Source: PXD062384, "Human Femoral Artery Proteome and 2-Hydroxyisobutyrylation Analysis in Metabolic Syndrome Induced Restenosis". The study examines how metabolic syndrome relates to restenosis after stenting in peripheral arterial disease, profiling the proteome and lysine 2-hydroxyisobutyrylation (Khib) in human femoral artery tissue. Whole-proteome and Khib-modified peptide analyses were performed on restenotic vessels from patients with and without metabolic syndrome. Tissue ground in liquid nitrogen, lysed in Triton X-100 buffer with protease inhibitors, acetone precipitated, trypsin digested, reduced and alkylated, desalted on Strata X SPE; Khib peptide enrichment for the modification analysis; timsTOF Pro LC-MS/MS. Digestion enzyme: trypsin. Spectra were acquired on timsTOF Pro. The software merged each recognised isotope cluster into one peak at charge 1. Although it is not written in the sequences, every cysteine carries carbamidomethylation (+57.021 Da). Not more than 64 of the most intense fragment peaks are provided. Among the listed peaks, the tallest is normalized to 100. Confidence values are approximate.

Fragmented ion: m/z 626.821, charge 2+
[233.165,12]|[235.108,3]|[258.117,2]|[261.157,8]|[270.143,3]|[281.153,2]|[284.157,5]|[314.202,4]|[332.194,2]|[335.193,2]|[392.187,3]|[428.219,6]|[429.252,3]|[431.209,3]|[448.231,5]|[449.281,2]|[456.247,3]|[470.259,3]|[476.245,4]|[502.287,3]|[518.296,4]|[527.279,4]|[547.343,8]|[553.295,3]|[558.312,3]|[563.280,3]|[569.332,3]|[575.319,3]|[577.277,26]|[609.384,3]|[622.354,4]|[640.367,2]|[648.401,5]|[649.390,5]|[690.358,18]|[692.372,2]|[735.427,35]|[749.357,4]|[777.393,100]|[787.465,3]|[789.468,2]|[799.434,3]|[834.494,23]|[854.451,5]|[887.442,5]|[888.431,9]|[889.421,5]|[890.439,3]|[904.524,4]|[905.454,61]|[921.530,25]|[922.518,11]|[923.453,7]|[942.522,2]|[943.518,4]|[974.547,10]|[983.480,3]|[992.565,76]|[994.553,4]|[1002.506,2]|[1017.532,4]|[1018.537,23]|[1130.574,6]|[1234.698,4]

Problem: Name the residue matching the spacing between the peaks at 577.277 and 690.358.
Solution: Observed 113.081, residue mass 113.084, matched to leucine or isoleucine (L/I).

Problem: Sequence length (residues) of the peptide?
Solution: The peptide has 10 residues.

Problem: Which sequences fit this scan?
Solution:
#1 SFLQSLECLR - secure, 99%

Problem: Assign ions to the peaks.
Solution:
235.108: b2
431.209: y3-NH3
448.231: y3
476.245: b4
563.280: b5
577.277: y4
690.358: y5
777.393: y6
887.442: y7-H2O
888.431: y7-NH3
905.454: y7
1018.537: y8

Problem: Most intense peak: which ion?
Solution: m/z 777.393 is assigned as y6, that is, the last 6 residues (SLECLR), charge 1+.